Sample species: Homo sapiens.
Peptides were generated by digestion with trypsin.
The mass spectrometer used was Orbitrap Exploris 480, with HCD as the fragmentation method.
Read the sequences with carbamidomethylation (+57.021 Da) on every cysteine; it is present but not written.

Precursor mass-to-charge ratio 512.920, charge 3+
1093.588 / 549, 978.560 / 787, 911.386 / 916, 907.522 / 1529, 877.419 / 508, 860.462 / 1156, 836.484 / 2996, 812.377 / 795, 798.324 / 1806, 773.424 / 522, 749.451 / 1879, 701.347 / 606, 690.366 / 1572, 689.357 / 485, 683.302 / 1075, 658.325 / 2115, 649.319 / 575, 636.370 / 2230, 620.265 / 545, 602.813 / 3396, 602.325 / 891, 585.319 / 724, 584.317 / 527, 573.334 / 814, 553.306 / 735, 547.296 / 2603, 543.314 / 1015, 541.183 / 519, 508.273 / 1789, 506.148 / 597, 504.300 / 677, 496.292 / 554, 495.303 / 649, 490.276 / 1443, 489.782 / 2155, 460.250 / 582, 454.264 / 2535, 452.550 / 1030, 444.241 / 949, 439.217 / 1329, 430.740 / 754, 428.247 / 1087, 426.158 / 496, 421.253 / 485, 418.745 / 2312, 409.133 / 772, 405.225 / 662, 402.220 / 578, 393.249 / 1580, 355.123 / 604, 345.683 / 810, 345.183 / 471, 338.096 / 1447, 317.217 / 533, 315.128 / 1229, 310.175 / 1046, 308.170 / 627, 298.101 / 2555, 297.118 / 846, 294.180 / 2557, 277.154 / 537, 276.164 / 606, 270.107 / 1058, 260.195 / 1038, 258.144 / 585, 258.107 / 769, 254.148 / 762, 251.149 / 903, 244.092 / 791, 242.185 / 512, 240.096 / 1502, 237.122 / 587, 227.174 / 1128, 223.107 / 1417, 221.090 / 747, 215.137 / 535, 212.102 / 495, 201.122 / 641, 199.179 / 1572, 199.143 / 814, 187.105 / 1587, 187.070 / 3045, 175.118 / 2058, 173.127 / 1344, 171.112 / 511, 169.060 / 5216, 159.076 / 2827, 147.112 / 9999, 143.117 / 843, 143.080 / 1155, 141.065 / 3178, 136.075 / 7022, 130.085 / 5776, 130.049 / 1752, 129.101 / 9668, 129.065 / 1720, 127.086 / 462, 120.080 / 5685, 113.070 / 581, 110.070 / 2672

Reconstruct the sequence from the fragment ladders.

The 3+ precursor at m/z 512.920 corresponds to a neutral mass of 1535.738 Da.

y series, C-terminal end first, starting from the mass of water plus a proton (19.018):
y1 147.112: +128.094 = K
y2 294.180: +147.068 = F
y3 393.249: +99.069 = V
y4 508.273: +115.024 = D
y5 636.370: +128.097 = K
y6 749.451: +113.081 = L/I
y7 836.484: +87.033 = S
y8 907.522: +71.038 = A
y9 978.560: +71.038 = A
y10 1093.588: +115.028 = D
The gap from the last y ion to the whole peptide (MH+) is 443.16, which corresponds to an unread stretch

These singly charged ions give only part of the sequence: <443.16>DAASLKDVFK. L stands for leucine or isoleucine, which have the same mass.

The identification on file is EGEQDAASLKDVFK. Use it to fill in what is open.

443.16 = EGEQ (calculated 443.165)
Calculated mass 1535.747 Da; observed 1535.738 Da.

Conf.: 99%
Assigned peaks: 120.080: imm. F, 129.101: y1-H2O+, 130.085: y1-NH3+, 143.080: internal-AA, 147.112: y1+, 159.076: a2+, 169.060: b2-H2O+, 173.127: internal-SL-CO, 187.070: b2+, 201.122: internal-SL, 240.096: internal-EQ-H2O, 242.185: internal-LK, 244.092: internal-QD, 258.107: internal-EQ, 277.154: y2-NH3+, 294.180: y2+, 297.118: internal-GEQ-H2O, 298.101: b3-H2O+, 310.175: y5-NH3++, 315.128: internal-GEQ, 393.249: y3+, 418.745: y7++, 426.158: b4-H2O+, 444.241: internal-SLKD, 454.264: y8++, 489.782: y9++, 508.273: y4+, 541.183: b5-H2O+, 547.296: y10++, 602.325: y11-H2O++, 602.813: y11-NH3++, 636.370: y5+, 749.451: y6+, 836.484: y7+, 907.522: y8+, 978.560: y9+, 1093.588: y10+